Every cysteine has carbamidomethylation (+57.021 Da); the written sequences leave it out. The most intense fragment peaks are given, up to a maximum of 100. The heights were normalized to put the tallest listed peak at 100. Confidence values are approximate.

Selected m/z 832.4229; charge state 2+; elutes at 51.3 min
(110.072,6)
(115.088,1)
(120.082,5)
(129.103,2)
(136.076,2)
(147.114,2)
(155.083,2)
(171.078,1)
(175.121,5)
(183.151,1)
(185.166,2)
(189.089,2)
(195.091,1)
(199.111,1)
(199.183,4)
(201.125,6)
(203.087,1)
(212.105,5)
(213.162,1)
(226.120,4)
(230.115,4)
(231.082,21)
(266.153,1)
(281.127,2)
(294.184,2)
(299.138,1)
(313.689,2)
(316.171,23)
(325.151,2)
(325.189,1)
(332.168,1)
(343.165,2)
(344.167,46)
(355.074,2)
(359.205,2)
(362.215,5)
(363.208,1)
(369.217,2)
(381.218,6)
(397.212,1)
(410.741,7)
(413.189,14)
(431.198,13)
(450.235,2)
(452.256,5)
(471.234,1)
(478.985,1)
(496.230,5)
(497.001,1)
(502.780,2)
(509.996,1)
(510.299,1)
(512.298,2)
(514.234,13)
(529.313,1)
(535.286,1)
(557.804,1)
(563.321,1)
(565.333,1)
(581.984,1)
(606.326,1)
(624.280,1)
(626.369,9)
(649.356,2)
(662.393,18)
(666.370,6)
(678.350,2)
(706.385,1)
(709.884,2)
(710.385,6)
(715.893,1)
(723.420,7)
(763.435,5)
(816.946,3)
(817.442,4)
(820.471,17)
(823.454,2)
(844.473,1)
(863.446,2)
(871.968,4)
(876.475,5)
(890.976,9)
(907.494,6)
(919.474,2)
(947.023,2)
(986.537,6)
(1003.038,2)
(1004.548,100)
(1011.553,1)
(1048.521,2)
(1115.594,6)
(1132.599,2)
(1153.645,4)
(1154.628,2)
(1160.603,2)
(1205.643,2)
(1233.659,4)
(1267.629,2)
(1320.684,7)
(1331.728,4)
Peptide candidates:
- [+42.0106]-GMISTQPGSTPLASFK - 0.99
Formula: C73H118N18O24S
Calculated monoisotopic mass: 1662.8287 Da
Precursor error: +1.5 ppm
Explained intensity: 66%
Measured neutral mass: 1662.831 Da
Fragment assignments: 147.114 = y1, 294.184 = y2, 381.218 = y3, 452.256 = y4, 565.333 = y5, 662.393 = y6, 763.435 = y7, 907.494 = y9, 1004.548 = y10, 502.780 = y10(2+), 1132.599 = y11, 1233.659 = y12, 1320.684 = y13, 231.082 = b2, 344.167 = b3, 431.198 = b4, 129.103 = y1-H2O, 363.208 = y3-H2O, 986.537 = y10-H2O, 1115.594 = y11-NH3, 557.804 = y11-H2O(2+), 413.189 = b4-H2O, 514.234 = b5-H2O, 203.087 = a2, 316.171 = a3, 155.083 = int PG, 171.078 = int ST-H2O, 189.089 = int ST, 199.111 = int TP, 201.125 = int IS, 212.105 = int TQ-H2O, 226.120 = int QP, 230.115 = int TQ, 332.168 = int MIS, 343.165 = int PGST, 369.217 = int PLAS, 120.082 = immonium F

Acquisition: The sample comes from Homo sapiens. The enzyme used for digestion was trypsin. Fragmentation method: HCD.